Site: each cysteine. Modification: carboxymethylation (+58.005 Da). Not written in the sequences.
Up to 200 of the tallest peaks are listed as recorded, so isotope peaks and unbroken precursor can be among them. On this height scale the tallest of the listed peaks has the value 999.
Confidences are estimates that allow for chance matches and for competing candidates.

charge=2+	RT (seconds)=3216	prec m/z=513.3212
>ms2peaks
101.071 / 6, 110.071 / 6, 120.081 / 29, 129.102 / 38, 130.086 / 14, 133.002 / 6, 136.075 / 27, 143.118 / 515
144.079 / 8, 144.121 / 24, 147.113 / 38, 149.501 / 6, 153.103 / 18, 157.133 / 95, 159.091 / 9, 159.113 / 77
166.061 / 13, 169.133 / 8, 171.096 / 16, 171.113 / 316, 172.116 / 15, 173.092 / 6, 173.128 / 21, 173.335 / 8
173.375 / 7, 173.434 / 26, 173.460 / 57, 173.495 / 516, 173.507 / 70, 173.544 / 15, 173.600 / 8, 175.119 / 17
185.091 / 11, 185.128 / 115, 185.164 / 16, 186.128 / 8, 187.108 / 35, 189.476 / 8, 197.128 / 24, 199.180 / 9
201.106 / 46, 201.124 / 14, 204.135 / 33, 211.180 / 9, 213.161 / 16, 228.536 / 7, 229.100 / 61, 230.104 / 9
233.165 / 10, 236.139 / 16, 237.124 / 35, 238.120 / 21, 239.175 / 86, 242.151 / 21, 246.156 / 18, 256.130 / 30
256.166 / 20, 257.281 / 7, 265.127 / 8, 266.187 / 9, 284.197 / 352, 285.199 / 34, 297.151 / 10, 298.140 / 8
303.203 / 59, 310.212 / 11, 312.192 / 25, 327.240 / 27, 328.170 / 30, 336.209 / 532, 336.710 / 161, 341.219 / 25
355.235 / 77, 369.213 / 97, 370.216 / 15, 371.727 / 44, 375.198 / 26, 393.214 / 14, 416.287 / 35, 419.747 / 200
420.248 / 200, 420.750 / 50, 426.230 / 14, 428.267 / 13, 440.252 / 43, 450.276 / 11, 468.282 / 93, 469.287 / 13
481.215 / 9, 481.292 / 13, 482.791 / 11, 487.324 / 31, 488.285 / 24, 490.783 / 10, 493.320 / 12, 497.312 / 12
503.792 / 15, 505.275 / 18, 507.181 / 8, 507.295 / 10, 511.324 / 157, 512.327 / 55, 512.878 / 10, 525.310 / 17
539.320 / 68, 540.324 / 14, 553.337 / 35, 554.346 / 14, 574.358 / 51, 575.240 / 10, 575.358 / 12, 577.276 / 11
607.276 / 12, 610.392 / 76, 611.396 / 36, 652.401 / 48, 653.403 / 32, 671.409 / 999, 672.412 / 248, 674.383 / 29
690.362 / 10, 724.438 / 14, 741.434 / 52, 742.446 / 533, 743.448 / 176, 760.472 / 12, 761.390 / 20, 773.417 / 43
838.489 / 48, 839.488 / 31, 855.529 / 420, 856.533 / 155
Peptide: AVIAPSALVGK
Reliability: confident
Modified residues: none
Theoretical neutral mass: 1024.6281 Da
Error: -0.2 ppm
Matched intensity: 68%
Backbone bonds with an ion: 9 of 10
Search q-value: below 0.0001
Source protein: NADH dehydrogenase [ubiquinone] 1 beta subcomplex subunit 11, mitochondrial (NDUFB11, A0A8D0MYP2)
Position in protein: 36-46
Neutral mass: 1024.628 Da
Order not shown by the fragments: A1-V2
Marked peaks: 671.409 (y7), 742.446 (y8), 336.209 (y7++), 143.118 (a2), 855.529 (y9), 284.197 (b3), 171.113 (b2), 672.412 (y7 isotope), 743.448 (y8 isotope), 336.710 (y7++ isotope), 511.324 (a6), 856.533 (y9 isotope), 185.128 (int(IA)), 369.213 (int(IAPS)), 157.133 (int(IA-CO)), 468.282 (int(PSALV)), 355.235 (b4), 539.320 (b6), 303.203 (y3), 512.327 (a6 isotope), 574.358 (y6), 371.727 (y8++), 147.113 (y1), 129.102 (y1-H2O), 416.287 (y4), 187.108 (y2-NH3), 285.199 (b3 isotope), 204.135 (y2), 487.324 (y5), 256.130 (int(APS)), 327.240 (a4), 341.219 (int(ALVG)), 144.121 (a2 isotope), 238.120 (int(APS-H2O)), 153.103 (b2-H2O), 185.164 (int(VI-CO)), 213.161 (int(VI)), 172.116 (b2 isotope), 370.216 (int(IAPS) isotope), 724.438 (y8-H2O), 540.324 (b6 isotope), 130.086 (y1-NH3), 428.267 (y9++), 469.287 (int(PSALV) isotope), 575.358 (y6 isotope), 185.091 (int(PS)), 266.187 (b3-H2O)

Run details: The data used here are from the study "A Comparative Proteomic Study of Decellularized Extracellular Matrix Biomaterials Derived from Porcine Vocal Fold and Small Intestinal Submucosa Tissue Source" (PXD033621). Sample: Sus scrofa. Sample details: material: vocal fold; treatment: native (not decellularized). Proteins were digested with trypsin. The experiment used Orbitrap Fusion as its mass spectrometer.